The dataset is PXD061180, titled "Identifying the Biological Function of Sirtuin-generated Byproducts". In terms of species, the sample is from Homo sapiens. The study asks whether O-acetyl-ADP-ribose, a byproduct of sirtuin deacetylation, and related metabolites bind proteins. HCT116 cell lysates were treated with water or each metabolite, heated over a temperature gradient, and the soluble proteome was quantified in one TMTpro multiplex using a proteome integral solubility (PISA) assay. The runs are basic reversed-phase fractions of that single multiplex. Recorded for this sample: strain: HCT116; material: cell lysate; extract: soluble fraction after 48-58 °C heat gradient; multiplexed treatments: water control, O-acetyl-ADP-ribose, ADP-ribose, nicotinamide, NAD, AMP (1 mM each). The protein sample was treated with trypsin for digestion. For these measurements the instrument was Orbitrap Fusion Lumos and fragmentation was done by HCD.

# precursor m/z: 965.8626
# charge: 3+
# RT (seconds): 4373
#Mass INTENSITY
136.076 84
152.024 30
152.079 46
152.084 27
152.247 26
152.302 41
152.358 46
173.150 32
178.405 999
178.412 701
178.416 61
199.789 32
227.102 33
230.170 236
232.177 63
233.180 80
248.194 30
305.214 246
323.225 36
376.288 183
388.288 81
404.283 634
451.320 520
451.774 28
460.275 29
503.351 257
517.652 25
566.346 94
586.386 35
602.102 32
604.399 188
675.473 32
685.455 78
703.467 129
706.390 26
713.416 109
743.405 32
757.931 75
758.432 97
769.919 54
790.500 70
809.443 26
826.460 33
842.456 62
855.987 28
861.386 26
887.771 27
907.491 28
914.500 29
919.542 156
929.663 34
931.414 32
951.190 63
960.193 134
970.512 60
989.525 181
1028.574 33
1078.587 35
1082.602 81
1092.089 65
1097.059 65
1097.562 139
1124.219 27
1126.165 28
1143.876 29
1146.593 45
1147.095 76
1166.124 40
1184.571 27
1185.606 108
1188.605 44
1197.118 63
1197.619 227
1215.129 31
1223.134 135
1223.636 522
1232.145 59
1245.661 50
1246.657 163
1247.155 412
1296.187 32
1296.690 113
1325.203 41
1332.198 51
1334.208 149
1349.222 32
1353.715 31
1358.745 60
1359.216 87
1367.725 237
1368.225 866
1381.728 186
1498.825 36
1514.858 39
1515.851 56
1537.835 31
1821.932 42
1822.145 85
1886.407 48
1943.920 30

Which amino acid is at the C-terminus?
Lysine, written K.

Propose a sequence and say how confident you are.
{"[+304.2071]-VVTVSEYYLRPVSQQEFDK[+304.2071]": 0.99}

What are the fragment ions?
mz,ion
136.076,imm. Y
305.214,cleaved tag
376.288,a1
404.283,b1
451.320,y1
503.351,b2
566.346,y2
586.386,b3-H2O
604.399,b3
675.473,a4
685.455,b4-H2O
703.467,b4
713.416,y3
757.931,b10^2
758.432,b10^2 iso1
790.500,b5
842.456,y4
855.987,b12^2
907.491,y12^2
919.542,b6
960.193,precursor-NH3^3
970.512,y5
1082.602,b7
1092.089,b16^2
1097.059,y15^2
1097.562,y15^2 iso1
1146.593,y16^2
1147.095,y16^2 iso1
1185.606,y7
1188.605,y17-NH3^2
1197.118,y17^2
1223.134,b18^2
1245.661,b8
1246.657,y18^2
1247.155,y18^2 iso1
1358.745,b9
1381.728,y9
1514.858,b10
1515.851,b10 iso1
1537.835,y10

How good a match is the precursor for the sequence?
The m/z should be 965.8631 in theory, so the error is -0.5 ppm.

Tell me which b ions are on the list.
b1, b2, b3, b4, b5, b6, b7, b8, b9, b10, b12, b16 and b18.

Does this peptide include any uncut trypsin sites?
Missed sites: 0.